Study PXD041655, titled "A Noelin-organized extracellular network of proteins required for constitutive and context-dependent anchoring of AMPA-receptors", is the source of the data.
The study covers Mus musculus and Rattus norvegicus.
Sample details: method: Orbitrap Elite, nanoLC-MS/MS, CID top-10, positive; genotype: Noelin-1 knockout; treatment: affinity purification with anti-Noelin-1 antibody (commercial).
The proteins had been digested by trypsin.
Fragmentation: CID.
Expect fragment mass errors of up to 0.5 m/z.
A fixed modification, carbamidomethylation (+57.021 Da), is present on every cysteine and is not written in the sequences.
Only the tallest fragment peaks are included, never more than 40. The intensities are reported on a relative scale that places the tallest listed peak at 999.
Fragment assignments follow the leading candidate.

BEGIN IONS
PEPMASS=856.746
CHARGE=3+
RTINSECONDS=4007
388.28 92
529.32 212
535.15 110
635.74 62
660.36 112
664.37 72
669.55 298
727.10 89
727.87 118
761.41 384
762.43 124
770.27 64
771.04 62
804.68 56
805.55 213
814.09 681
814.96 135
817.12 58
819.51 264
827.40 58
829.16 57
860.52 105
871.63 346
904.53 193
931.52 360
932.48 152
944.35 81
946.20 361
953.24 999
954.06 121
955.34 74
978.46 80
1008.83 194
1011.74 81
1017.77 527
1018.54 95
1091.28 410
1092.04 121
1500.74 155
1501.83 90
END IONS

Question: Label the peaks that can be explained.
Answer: 529.32 y5, 660.36 y6 +M, 761.41 y7 +T, 860.52 y8 +V, 931.52 y9 +A, 669.55 y12(2+) +RLH, 727.10 y13(2+) +D, 770.27 y14(2+) +S, 814.09 y15(2+) +S, 871.63 y16(2+) +D, 953.24 y17(2+) +Y, 635.74 y17(3+), 1017.77 y18(2+) +E, 1091.28 y19(2+) +F, 727.87 y19(3+), 388.28 b3 +(pyro)-QYI, 664.37 b5 +FE, 827.40 b6 +Y, 1500.74 b12, 819.51 b13(2+) +H, 904.53 b15(2+) +AV, 955.34 b16(2+) +T, 946.20 b16-H2O(2+), 1011.74 b17-H2O(2+), 535.15 b4 or y10(2+), 762.43 y7+i, 932.48 y9+i, 1501.83 b12+i

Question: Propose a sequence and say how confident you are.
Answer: {"(pyro)-QYIFEYDSSDRLHAVTMPSVAR": "99%"}

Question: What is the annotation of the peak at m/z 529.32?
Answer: That's y5 at m/z 529.32, in other words the last 5 residues (PSVAR), charge 1+.

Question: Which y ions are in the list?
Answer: y5, y6, y7, y8, y9, y12, y13, y14, y15, y16, y17, y18 and y19.

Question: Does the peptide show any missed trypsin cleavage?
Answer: Yes, 1; the enzyme did not cut after R11.